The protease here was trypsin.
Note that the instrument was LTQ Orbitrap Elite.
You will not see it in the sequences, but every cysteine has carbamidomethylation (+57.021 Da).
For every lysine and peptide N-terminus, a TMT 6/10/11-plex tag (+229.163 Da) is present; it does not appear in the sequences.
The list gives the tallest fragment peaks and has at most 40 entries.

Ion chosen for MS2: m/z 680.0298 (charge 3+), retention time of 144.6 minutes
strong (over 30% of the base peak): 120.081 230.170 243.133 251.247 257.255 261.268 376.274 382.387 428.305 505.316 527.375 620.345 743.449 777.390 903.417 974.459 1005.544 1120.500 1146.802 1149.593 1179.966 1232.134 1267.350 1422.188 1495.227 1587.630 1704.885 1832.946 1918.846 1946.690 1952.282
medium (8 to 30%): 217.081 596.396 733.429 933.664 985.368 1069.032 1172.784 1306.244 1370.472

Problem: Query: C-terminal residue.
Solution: K, that is, lysine.

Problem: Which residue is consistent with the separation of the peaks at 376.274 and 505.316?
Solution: Delta = 129.042; match: glutamate (E) (residue mass 129.043).

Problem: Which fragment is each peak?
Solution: 120.081 F immonium; 230.170 cleaved tag; 376.274 y1; 428.305 b2; 505.316 y2; 527.375 b3; 596.396 b4-18; 620.345 y3; 733.429 y4; 743.449 b5; 1005.544 b7

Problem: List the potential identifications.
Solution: VVVSEFDQGDLDEK
ID confidence: firm, 99%

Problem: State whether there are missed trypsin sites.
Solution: Missed sites: 0.

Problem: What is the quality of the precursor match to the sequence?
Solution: Since the calculated m/z is 680.0297, the error works out to +0.2 ppm.

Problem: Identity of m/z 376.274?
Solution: The peak at m/z 376.274 is the ion y1, which here means the last residue (K), charge 1+.